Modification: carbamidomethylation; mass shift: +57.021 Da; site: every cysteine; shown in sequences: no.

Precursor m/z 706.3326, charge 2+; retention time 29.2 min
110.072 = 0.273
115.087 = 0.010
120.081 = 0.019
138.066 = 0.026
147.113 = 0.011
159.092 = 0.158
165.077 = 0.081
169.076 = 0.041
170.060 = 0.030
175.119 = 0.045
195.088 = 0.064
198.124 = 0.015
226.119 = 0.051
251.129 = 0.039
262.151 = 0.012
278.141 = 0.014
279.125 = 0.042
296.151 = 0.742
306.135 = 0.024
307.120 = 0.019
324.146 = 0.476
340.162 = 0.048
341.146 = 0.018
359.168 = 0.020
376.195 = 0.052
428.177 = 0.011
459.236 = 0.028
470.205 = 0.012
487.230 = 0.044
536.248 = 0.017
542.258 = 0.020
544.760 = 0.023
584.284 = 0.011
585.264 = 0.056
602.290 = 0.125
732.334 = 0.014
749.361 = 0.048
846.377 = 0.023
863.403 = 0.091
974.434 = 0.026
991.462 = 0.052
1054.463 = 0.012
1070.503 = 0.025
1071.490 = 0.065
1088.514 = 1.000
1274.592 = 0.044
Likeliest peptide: HWPQNFPENSR (near certain, 99%)
PTMs: none | Calculated monoisotopic mass: 1410.6429 Da | Intensity explained: 89% | Protein: Cubilin (CUBN, O60494) | Protein positions: 2820-2830 | Protein's organism: Homo sapiens | Neutral mass: 1410.651 Da | Residues whose order the peaks leave open: P7-E8
Labelled peaks:
ion	m/z
imm. H	110.072
imm. F	120.081
imm. W	159.092
y1+	175.119
int PQ-CO	198.124
int PQ	226.119
y2+	262.151
a2+	296.151
b2-H2O+	306.135
b2+	324.146
int PQN	340.162
int PEN	341.146
y3-NH3+	359.168
y3+	376.195
int PENS	428.177
y4-H2O+	487.230
y9-NH3++	536.248
y9++	544.760
y5-H2O+	584.284
y5-NH3+	585.264
y5+	602.290
y6-NH3+	732.334
y6+	749.361
y7-NH3+	846.377
y7+	863.403
y8-NH3+	974.434
y8+	991.462
y9-H2O+	1070.503
y9-NH3+	1071.490
y9+	1088.514
y10+	1274.592

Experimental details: Sample origin: Homo sapiens. The sample: clinical group: histologically normal; time: adult; material: kidney; extract: basic reversed-phase peptide fractionation; method: basic reversed-phase fractionation, LTQ Orbitrap Velos; fraction: 06. Fragment ions were generated by HCD.